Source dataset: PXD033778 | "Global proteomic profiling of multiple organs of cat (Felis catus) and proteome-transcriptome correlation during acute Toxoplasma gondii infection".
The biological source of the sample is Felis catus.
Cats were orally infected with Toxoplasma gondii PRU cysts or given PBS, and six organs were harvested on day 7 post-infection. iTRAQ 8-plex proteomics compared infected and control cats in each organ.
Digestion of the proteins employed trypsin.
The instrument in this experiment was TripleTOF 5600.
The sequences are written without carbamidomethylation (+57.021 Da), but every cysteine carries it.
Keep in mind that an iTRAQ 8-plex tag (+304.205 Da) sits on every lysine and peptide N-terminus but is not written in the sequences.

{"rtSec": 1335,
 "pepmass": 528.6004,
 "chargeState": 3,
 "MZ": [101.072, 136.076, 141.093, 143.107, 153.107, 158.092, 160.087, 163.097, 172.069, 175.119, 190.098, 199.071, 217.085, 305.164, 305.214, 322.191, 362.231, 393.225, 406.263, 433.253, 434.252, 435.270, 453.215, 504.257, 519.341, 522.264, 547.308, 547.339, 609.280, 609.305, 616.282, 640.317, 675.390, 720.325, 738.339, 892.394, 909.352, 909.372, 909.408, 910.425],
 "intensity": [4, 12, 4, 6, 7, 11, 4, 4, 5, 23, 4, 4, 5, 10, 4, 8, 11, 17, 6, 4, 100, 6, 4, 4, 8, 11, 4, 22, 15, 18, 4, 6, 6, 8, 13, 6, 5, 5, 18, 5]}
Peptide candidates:
* EIQGNESEAFR (99%)
Calculated mass: 1582.7894 Da
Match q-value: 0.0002
Source protein: Villin-1 (VIL1, A0ABI7YPH3)
Order not fixed by the main ion series: G4-N5
Assignments:
mz,ion
101.072,Q immonium
158.092,y1-NH3
175.119,y1
305.164,y2-NH3
305.214,cleaved tag
322.191,y2
393.225,y3
406.263,a1
434.252,b1
504.257,y4-H2O
519.341,a2
522.264,y4
547.339,b2
609.305,y5
675.390,b3
720.325,y6-H2O
738.339,y6
892.394,y8-NH3
909.408,y8